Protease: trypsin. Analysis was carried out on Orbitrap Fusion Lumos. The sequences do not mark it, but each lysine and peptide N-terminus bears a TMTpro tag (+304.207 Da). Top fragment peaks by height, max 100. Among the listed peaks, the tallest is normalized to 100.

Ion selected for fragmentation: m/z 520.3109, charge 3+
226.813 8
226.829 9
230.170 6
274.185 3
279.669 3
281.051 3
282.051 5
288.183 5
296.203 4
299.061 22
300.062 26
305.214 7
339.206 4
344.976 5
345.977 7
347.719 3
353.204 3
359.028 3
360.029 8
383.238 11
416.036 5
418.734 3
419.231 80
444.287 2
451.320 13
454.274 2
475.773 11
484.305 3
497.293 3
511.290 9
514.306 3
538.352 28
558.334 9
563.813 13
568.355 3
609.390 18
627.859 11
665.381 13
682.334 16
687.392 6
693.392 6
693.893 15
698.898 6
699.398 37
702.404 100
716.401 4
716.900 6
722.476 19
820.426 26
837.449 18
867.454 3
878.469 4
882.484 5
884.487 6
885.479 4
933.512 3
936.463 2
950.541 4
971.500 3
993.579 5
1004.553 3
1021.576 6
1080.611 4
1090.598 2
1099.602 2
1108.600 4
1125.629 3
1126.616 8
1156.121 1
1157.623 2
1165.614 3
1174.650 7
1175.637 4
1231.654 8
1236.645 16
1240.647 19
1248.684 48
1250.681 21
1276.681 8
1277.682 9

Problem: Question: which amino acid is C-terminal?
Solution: Lysine, symbol K.

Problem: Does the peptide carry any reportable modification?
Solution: None.

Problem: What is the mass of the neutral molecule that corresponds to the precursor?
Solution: By the relation M = (m/z − 1.00728) × 3, M is 1557.911 Da.

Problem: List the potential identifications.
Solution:
1. RNFDLASK 0.99

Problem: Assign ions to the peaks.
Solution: 279.669: b2-NH3 2+, 288.183: b2 2+, 305.214: tag ion, 353.204: b3-NH3 2+, 419.231: b4 2+, 451.320: y1, 475.773: b5 2+, 511.290: b6 2+, 514.306: precursor-H2O 3+, 538.352: y2, 558.334: b2-NH3, 609.390: y3, 722.476: y4, 820.426: b4-NH3, 837.449: b4, 933.512: b5-NH3, 950.541: b5, 993.579: a6, 1004.553: b6-NH3, 1021.576: b6, 1080.611: y7-H2O, 1090.598: b7-H2O, 1108.600: b7

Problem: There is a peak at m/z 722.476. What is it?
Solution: The annotation at m/z 722.476 is y4, which stands for the last 4 residues (LASK), charge 1+.

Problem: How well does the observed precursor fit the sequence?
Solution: Calculation gives m/z 520.3114, hence an error of -1.0 ppm.

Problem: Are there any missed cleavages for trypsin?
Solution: Yes, 1; the enzyme did not cut after R1.